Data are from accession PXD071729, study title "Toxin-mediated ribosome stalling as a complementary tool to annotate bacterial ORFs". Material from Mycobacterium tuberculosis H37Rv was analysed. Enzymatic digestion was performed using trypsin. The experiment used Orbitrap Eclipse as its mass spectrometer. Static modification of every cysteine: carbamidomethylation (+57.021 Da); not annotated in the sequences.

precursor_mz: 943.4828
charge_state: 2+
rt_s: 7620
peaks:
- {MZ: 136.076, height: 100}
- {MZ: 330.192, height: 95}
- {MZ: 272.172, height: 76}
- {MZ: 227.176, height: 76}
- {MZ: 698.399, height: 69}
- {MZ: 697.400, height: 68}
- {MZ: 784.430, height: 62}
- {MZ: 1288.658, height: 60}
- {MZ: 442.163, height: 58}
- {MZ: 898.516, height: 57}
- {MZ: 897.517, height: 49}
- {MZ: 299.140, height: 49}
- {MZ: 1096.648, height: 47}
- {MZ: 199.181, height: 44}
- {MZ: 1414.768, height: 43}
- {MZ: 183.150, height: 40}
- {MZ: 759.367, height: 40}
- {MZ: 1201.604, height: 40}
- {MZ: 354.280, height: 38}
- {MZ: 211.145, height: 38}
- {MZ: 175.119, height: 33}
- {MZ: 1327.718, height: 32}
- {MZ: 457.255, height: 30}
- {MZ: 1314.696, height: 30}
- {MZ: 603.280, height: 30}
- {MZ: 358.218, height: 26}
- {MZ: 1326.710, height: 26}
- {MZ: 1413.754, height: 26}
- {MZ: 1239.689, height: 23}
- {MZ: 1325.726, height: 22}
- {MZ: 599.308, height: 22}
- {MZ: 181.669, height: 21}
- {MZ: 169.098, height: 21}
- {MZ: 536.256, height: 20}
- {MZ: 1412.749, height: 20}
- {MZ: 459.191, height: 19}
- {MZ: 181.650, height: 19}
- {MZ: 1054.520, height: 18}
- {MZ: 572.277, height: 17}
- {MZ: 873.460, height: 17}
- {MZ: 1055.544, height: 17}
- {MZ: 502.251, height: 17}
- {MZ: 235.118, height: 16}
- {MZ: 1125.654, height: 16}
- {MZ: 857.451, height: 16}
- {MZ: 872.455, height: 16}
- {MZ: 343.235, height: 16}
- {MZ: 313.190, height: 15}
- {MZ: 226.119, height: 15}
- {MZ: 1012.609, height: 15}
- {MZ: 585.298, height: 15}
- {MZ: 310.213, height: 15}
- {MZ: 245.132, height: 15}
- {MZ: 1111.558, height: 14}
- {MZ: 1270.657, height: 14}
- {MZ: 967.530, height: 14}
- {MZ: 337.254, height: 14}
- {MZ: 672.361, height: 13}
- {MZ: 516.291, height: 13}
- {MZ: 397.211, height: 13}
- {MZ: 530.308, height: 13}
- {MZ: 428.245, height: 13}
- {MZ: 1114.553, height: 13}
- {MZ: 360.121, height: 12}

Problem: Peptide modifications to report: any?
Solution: Yes. Mods: oxidation on M3.

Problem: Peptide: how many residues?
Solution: Residues: 17.

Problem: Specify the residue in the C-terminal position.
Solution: Arginine, symbol R.

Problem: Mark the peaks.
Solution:
y1 +R 175.119
y5 603.280
y7 +GV 759.367
y8 +I 872.455
y10 +EL 1114.553
y11 +S 1201.604
y12 +I 1314.696
y13 +V 1413.754
b2 +LP 211.145
b5 +M[Oxidation]DV 572.277
y9-H2O 967.530
a2 183.150
y8 iso1 873.460
y13 iso1 1414.768

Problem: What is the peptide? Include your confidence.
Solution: LPM[Oxidation]DVISELIGVPDTDR (prob. 0.99)

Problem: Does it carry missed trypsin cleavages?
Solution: The peptide contains none.

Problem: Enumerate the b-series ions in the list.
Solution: b2 and b5.

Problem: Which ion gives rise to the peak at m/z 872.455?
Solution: That's y8 at m/z 872.455, in other words the last 8 residues (IGVPDTDR), charge 1+.

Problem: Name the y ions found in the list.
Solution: y1, y5, y7, y8, y10, y11, y12 and y13.